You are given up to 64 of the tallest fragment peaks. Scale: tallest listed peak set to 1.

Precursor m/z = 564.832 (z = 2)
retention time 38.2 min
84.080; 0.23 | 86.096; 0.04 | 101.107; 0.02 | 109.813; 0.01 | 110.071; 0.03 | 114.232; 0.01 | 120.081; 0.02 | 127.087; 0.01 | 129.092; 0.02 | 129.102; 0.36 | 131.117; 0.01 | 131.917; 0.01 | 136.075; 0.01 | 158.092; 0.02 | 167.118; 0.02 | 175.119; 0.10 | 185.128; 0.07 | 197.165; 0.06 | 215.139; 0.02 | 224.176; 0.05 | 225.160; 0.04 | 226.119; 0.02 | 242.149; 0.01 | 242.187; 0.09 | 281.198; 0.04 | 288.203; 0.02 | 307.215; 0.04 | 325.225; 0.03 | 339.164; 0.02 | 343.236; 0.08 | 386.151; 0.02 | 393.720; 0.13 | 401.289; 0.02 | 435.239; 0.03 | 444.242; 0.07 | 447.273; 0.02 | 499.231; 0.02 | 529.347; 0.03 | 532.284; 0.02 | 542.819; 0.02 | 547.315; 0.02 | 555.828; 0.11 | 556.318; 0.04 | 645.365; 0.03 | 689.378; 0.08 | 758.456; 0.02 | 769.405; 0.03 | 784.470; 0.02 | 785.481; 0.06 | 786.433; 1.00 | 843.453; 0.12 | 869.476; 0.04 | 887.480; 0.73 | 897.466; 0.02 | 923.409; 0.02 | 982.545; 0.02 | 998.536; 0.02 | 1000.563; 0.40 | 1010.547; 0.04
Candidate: KLTPC(+57.02)QLLR [confident]
Calculated monoisotopic mass: 1127.6485 Da
Intensity explained: 74%
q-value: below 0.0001
Taxon: Toxoplasma gondii
Residues whose order the peaks leave open: none
Explained peaks:
84.080; 0.23 [K-NH3 immonium] | 86.096; 0.04 [L/I immonium] | 101.107; 0.02 [a1] | 109.813; 0.01 [?] | 110.071; 0.03 [?] | 114.232; 0.01 [?] | 120.081; 0.02 [?] | 127.087; 0.01 [?] | 129.092; 0.02 [?] | 129.102; 0.36 [?] | 131.117; 0.01 [?] | 131.917; 0.01 [?] | 136.075; 0.01 [?] | 158.092; 0.02 [y1-NH3] | 167.118; 0.02 [?] | 175.119; 0.10 [y1] | 185.128; 0.07 [?] | 197.165; 0.06 [?] | 215.139; 0.02 [internal LT] | 224.176; 0.05 [b2-H2O] | 225.160; 0.04 [b2-NH3] | 226.119; 0.02 [?] | 242.149; 0.01 [internal QL] | 242.187; 0.09 [b2] | 281.198; 0.04 [?] | 288.203; 0.02 [y2] | 307.215; 0.04 [?] | 325.225; 0.03 [b3-H2O] | 339.164; 0.02 [?] | 343.236; 0.08 [b3] | 386.151; 0.02 [internal PC(+57.02)Q] | 393.720; 0.13 [y6²⁺] | 401.289; 0.02 [y3] | 435.239; 0.03 [y7-H2O²⁺] | 444.242; 0.07 [y7²⁺] | 447.273; 0.02 [?] | 499.231; 0.02 [internal PC(+57.02)QL] | 529.347; 0.03 [y4] | 532.284; 0.02 [?] | 542.819; 0.02 [?] | 547.315; 0.02 [?] | 555.828; 0.11 [precursor-H2O²⁺] | 556.318; 0.04 [precursor-NH3²⁺] | 645.365; 0.03 [?] | 689.378; 0.08 [y5] | 758.456; 0.02 [?] | 769.405; 0.03 [y6-NH3] | 784.470; 0.02 [?] | 785.481; 0.06 [?] | 786.433; 1.00 [y6] | 843.453; 0.12 [?] | 869.476; 0.04 [y7-H2O] | 887.480; 0.73 [y7] | 897.466; 0.02 [?] | 923.409; 0.02 [?] | 982.545; 0.02 [y8-H2O] | 998.536; 0.02 [?] | 1000.563; 0.40 [y8] | 1010.547; 0.04 [?]

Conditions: Sample organism: Toxoplasma gondii ME49. The study asks how formin 1 (FRM1) in Toxoplasma gondii is positioned at the parasite apex and regulated during the switch from intracellular replication to motility. Proteins bound to beads, likely co-purifying with FRM1, were identified by mass spectrometry; this revealed a complex with a protein methyltransferase. Sample details: strain: ME49; extract: in-gel tryptic digest. The protein sample was treated with trypsin for digestion. Instrument: Orbitrap Eclipse.